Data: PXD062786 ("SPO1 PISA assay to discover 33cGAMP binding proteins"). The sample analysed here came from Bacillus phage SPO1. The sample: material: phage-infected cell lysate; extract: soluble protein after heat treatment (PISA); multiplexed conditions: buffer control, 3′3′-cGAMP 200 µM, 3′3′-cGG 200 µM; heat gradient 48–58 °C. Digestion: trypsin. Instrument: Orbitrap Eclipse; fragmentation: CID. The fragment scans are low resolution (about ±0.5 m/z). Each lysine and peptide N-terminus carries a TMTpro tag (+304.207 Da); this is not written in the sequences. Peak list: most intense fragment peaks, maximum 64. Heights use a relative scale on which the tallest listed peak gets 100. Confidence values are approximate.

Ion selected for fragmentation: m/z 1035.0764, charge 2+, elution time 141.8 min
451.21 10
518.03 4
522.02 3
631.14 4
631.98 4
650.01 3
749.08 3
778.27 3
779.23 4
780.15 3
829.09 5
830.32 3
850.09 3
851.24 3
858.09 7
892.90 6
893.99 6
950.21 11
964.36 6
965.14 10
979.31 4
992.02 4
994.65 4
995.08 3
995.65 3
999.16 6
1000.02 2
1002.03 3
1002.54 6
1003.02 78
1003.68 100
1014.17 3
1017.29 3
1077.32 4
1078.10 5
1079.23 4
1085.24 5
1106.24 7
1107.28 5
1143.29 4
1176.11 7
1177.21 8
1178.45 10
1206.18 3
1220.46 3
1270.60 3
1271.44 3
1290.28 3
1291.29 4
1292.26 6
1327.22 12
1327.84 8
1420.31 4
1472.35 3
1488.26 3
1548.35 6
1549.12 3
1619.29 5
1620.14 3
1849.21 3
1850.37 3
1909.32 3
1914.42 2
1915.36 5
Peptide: GGVIM[+15.9949]DVINAEQAK (confidence 0.90)
Modified residues: oxidation on M5
Molecular formula: C77[13C]14H155N19[15N]4O28S
Mass error: -4.9 ppm
Matched intensity: 2%
Bonds covered: 1 of 13
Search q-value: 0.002
Matched peaks: 451.21 = y1